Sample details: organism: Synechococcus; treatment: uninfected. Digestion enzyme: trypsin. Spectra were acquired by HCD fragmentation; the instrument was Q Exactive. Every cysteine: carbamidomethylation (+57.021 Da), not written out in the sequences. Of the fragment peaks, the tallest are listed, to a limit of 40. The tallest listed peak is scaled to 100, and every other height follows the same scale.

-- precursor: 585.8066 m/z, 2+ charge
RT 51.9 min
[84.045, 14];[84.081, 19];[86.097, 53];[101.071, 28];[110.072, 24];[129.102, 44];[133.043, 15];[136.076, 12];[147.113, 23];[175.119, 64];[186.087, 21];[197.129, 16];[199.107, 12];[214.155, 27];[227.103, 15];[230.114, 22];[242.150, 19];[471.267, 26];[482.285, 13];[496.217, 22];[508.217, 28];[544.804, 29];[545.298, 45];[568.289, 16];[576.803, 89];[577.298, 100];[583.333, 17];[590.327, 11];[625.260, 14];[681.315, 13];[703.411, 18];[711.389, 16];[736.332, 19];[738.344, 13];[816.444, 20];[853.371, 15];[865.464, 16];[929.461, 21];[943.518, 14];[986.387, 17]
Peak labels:
175.12	y1
482.29	y4
583.33	y5
711.39	y6
929.46	y8
242.15	b2
865.46	y8-64
101.07	a1
214.16	a2
576.80	prec-18^2
577.30	prec-17^2
230.11	int(QT)
84.05	immonium Q-17
86.10	immonium L/I
110.07	immonium H
Candidate peptides:
* QLAM(ox)QTGLHR (99%)
Molecular formula: C48H83N17O15S
Monoisotopic mass: 1169.5975 Da
Mass error: +1.0 ppm
Explained intensity: 51%
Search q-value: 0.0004
Neutral mass: 1169.599 Da
Order taken from the database: Q1-L2, A3-M4, G7-H9